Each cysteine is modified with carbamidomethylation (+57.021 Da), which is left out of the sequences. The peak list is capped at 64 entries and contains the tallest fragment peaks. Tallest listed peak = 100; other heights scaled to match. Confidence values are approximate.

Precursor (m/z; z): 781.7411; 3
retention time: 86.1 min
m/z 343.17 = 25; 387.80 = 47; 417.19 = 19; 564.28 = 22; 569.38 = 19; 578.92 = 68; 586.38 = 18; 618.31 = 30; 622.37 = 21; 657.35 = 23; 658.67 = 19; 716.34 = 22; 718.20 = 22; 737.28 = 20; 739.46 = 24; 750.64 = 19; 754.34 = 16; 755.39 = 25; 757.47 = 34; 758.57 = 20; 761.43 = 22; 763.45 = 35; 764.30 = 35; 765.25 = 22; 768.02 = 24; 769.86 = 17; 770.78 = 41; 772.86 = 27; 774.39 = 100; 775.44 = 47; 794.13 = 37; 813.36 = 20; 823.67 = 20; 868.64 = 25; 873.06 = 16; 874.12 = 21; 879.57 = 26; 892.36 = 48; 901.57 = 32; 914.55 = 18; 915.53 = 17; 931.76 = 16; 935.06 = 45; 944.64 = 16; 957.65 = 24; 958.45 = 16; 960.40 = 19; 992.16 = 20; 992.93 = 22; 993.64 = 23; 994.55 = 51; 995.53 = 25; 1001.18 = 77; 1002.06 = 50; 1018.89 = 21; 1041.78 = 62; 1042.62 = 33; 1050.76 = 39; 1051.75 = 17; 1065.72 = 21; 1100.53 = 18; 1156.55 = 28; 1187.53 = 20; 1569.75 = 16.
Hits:
* TIVDLGGTPM(ox)VSPDGLPLFGQGR (99%)
Precursor error: +3.2 ppm; Organism: Mus musculus; Residues whose order the peaks leave open: T1-L5, G7-T8, P9-V11, P13-D14, G15-L16, P17-L18, Q21-R23
Matched peaks:
- 343.17: y3-NH3
- 387.80: y7^2
- 417.19: y4
- 564.28: y5
- 578.92: y11^2
- 622.37: y12^2
- 739.46: b8-H2O
- 757.47: b8
- 758.57: b8+i
- 774.39: y7
- 775.44: y7+i
- 794.13: y15^2
- 873.06: y17^2
- 901.57: y18^2
- 944.64: y9
- 992.93: b20^2
- 1100.53: b11
- 1156.55: y11
- 1187.53: b12
- 1569.75: b16

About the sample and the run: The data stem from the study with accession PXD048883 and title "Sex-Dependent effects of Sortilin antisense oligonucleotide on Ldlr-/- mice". The sample is from Mus musculus. Sample conditions: material: aortic arch; genotype: Ldlr knockout; medium: high-fat diet; time: 15 weeks of treatment; treatment: control antisense oligonucleotide (ASO-CT). The proteins were cleaved with trypsin. Tandem mass spectra were obtained on Orbitrap Fusion Lumos by means of CID fragmentation. Fragment m/z values are accurate only to about 0.5.